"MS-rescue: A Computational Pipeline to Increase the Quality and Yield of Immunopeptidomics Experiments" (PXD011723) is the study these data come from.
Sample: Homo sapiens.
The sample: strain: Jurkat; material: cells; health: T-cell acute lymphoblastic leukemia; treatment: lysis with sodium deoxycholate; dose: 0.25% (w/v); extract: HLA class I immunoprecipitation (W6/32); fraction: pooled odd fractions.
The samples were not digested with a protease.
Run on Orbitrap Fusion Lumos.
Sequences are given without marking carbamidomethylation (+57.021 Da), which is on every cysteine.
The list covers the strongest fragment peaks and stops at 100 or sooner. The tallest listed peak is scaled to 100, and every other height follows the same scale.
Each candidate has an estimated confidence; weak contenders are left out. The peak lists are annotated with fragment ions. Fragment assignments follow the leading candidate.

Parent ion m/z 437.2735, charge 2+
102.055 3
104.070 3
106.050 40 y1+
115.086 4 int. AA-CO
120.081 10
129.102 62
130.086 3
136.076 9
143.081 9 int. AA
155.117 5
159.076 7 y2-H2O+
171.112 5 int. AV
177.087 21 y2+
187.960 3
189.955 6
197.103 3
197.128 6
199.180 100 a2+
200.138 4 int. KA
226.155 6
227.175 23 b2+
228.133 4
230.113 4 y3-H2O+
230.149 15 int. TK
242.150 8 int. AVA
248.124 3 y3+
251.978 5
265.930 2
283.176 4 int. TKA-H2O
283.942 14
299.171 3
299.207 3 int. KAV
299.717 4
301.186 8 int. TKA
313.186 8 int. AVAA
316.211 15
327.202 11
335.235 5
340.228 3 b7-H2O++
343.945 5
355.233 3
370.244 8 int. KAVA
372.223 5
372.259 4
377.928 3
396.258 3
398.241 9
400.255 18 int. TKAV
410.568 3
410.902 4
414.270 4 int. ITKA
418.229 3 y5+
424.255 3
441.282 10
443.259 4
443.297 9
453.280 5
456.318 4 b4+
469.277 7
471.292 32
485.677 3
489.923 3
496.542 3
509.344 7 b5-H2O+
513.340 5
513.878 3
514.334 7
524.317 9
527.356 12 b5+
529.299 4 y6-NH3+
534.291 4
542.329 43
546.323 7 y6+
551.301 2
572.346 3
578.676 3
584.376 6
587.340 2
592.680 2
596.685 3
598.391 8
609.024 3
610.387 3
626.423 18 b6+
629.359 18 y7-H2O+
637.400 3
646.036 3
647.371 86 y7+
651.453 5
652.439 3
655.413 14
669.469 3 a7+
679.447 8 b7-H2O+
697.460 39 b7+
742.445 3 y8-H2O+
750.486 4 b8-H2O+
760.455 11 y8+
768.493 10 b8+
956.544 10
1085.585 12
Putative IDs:
1) LITKAVAAS, 0.99
Mods: none | Calculated monoisotopic mass: 872.5331 Da | Share of listed intensity explained: 54% | Backbone bonds with an ion: 8 of 8 | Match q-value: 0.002